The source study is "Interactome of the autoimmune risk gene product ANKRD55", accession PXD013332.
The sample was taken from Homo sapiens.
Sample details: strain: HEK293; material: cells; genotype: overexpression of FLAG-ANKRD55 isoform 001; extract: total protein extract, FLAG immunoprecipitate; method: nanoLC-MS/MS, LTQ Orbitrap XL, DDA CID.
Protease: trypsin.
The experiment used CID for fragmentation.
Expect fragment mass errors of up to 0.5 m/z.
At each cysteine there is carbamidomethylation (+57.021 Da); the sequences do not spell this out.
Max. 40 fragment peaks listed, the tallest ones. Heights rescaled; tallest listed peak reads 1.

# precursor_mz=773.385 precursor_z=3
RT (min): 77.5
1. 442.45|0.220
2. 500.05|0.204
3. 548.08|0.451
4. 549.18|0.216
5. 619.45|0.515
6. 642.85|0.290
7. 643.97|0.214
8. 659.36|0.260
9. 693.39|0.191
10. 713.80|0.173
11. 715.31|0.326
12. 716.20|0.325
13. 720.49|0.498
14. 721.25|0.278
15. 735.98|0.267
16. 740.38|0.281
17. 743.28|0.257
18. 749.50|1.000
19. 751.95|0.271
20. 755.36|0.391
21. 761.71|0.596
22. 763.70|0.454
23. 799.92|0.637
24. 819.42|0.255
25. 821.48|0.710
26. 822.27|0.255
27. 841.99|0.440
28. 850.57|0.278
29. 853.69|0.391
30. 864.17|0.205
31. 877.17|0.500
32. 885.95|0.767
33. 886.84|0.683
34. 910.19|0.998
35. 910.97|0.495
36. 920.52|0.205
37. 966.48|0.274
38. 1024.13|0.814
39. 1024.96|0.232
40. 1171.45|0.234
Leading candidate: GDVDILM[Oxidation]EFLLNVTTAPEFR plus a sodium ion in place of a proton (+21.982 Da), site not determined
Reliability: fairly confident, 90%
From protein: Cytochrome b-c1 complex subunit 2, mitochondrial (UQCRC2, P22695)
Protein's organism: Homo sapiens
Precursor neutral mass: 2317.133 Da
Peak identities: 548.08 -> y4, 619.45 -> y5, 720.49 -> y6, 821.48 -> y7, 920.52 -> y8, 853.69 -> y14²⁺, 910.19 -> y15²⁺, 966.48 -> y16²⁺, 1024.13 -> y17²⁺, 1171.45 -> b10, 642.85 -> b11²⁺, 749.50 -> b13²⁺, 799.92 -> b14²⁺, 850.57 -> b15²⁺, 885.95 -> b16²⁺, 740.38 -> b13-H2O²⁺, 877.17 -> b16-H2O²⁺, 549.18 -> y4 isotope